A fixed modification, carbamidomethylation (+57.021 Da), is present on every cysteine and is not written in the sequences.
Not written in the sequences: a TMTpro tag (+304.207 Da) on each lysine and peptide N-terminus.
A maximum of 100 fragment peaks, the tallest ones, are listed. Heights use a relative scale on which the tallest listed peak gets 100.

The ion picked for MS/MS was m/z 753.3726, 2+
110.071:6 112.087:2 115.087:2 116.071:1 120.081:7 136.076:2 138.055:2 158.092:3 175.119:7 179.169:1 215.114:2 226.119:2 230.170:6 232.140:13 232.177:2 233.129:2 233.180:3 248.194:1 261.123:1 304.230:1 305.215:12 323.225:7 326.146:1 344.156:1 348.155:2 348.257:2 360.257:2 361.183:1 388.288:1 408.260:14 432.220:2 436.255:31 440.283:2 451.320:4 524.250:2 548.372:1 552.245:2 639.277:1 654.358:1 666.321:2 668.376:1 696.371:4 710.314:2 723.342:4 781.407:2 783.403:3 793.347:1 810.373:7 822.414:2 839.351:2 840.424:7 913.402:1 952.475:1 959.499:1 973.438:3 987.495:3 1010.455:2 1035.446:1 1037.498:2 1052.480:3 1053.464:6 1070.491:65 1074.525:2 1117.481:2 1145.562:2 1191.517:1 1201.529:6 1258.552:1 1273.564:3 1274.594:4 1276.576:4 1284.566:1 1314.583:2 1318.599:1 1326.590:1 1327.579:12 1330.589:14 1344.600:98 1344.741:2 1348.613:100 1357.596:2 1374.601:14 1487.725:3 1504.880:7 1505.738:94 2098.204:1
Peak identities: 175.119 = y1; 232.140 = y2; 361.183 = y3; 432.220 = y4; 666.321 = y6; 723.342 = y7; 810.373 = y8; 973.438 = y9; 1070.491 = y10; 436.255 = b1; 696.371 = b3; 783.403 = b4; 840.424 = b5; 987.495 = b6; 1074.525 = b7; 1145.562 = b8; 1274.594 = b9; 158.092 = y1-NH3; 215.114 = y2-NH3; 344.156 = y3-NH3; 793.347 = y8-NH3; 1052.480 = y10-H2O; 1053.464 = y10-NH3; 822.414 = b5-H2O; 408.260 = a1; 668.376 = a3; 959.499 = a6; 1505.738 = p; 348.155 = int PYS; 552.245 = int PYSGF; 639.277 = int PYSGFS; 112.087 = imm(R-NH3); 120.081 = imm(F); 136.076 = imm(Y); 305.215 = whole tag
Interpretation: MPYSGFSAEGR (firm, 99%)
Calculated mass: 1504.7305 Da
Precursor mass error: +0.1 ppm
Explained intensity: 48%
Bonds covered: 10 of 10
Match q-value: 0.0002
Observed mass: 1504.731 Da
Residues the ladder does not order: none

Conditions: The analysed material came from Rattus norvegicus. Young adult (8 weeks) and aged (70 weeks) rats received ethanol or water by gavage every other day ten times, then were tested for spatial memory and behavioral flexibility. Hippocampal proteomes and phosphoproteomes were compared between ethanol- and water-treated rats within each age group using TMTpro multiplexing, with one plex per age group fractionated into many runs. The sample: material: hippocampus; time: aged (70 weeks old at start); tmt mix: ethanol gavage and water gavage rats; fraction: 4. The digesting enzyme was trypsin. Measured on Q Exactive HF.